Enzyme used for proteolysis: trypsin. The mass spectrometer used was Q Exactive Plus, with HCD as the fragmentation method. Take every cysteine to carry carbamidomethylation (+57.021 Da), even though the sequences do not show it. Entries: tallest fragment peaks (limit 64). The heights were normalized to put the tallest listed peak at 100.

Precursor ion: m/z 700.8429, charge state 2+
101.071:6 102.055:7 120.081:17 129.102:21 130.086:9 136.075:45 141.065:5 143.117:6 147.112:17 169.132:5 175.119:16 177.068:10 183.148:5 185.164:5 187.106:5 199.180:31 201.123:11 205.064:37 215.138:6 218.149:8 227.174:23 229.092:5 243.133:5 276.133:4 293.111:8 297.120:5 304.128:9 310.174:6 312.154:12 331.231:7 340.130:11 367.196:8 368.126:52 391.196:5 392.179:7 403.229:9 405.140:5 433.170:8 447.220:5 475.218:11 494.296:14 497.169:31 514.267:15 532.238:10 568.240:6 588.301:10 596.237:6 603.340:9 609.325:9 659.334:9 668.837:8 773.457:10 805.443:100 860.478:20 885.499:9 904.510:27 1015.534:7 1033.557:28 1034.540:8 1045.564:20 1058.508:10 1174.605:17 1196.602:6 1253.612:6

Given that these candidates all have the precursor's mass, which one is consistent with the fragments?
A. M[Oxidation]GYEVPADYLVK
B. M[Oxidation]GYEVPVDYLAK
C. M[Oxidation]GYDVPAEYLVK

B (M[Oxidation]GYEVPVDYLAK). b and y ions matched: 10 for A, 13 for B and 5 for C.

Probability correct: 99%
Fragment matches: y1 at 147.112 | y2 at 218.149 | y3 at 331.231 | y4 at 494.296 | y5 at 609.325 | y7 at 805.443 | y7^2 at 403.229 | y8 at 904.510 | y9 at 1033.557 | b2 at 205.064 | b3 at 368.126 | b4 at 497.169 | b5 at 596.237 | y1-18 at 129.102 | y1-17 at 130.086 | y2-17 at 201.123 | y9-18 at 1015.534 | b2-64 at 141.065 | b3-64 at 304.128 | b4-64 at 433.170 | b5-64 at 532.238 | a2 at 177.068 | a3 at 340.130 | a5 at 568.240 | parent-64^2 at 668.837 | YE internal at 293.111 | PVD internal at 312.154 | YEV internal at 392.179 | PVDY internal at 475.218 | PVDYL internal at 588.301 | PVDYLA internal at 659.334 | E immonium at 102.055 | Y immonium at 136.075